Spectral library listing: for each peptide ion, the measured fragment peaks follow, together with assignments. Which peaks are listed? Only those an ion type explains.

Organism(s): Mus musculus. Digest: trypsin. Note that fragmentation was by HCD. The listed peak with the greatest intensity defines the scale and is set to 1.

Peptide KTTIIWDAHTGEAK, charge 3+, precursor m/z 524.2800
```
110.071 [0.286] imm. H
129.102 [1.000] y1-H2O
130.086 [0.198] y1-NH3
147.113 [0.216] y1
159.092 [0.161] imm. W
185.092 [0.071] internal TT-H2O
187.144 [0.195] internal TI-CO
200.140 [0.047] y2-H2O
203.103 [0.117] internal TT
212.139 [0.069] b2-H2O
215.140 [0.120] internal TI
218.150 [0.285] y2
230.150 [0.055] b2
298.177 [0.195] internal TTI-H2O
316.188 [0.078] internal TTI
357.183 [0.098] y7++
404.213 [0.063] y4
499.229 [0.059] y9-NH3++
505.262 [0.153] y5
507.733 [0.055] y9++
508.232 [0.068] y9++ isotope
557.370 [0.092] b5
564.280 [0.126] y10++
642.322 [0.163] y6
671.349 [0.073] y12++
713.357 [0.123] y7
828.389 [0.232] y8
1014.464 [0.331] y9
1127.548 [0.120] y10
```
Confidence in the match: 0.99

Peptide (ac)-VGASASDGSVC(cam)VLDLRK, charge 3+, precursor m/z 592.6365
```
114.091 [0.778] a1
131.081 [0.159] internal AS-CO
133.043 [0.146] imm. C(cam)
141.066 [0.041] internal AS-H2O
147.113 [0.047] y1
159.076 [0.187] internal AS
171.113 [0.323] a2
181.097 [0.338] b2-H2O
199.108 [0.954] b2
203.066 [0.046] internal SD
242.150 [0.076] a3
252.136 [0.065] b3-H2O
260.085 [0.056] internal SDG
270.145 [0.343] b3
303.215 [0.085] y2
339.166 [0.251] b4-H2O
347.121 [0.049] internal SDGS
357.177 [0.084] b4
410.205 [0.158] b5-H2O
416.297 [0.655] y3
452.257 [0.115] y7++
497.230 [0.048] b6-H2O
501.794 [0.079] y8++
531.325 [0.330] y4
573.820 [0.149] y10++
631.334 [0.063] y11++
644.409 [0.450] y5
665.845 [0.057] y12-H2O++
674.848 [0.220] y12++
710.363 [0.123] y13++
743.477 [0.395] y6
744.878 [0.052] y14-H2O++
753.881 [0.193] y14++
756.317 [0.056] b9-H2O
789.400 [0.094] y15++
817.913 [0.089] y16++
903.508 [1.000] y7
1002.580 [0.259] y8
1089.608 [0.121] y9
1146.629 [0.252] y10
1261.659 [0.153] y11
1348.683 [0.161] y12
```
Confidence in the match: 0.85

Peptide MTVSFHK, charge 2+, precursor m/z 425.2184
```
110.071 [0.990] imm. H
129.102 [0.699] y1-H2O
130.086 [0.410] y1-NH3
147.112 [0.665] y1
205.100 [1.000] a2
215.085 [0.553] b2-H2O
233.095 [0.762] b2
266.161 [0.421] y2-H2O
284.170 [0.868] y2
332.159 [0.133] b3
372.166 [0.270] internal SFH
431.242 [0.280] y3
518.273 [0.901] y4
617.337 [0.714] y5
718.389 [0.948] y6
```
Confidence in the match: 0.99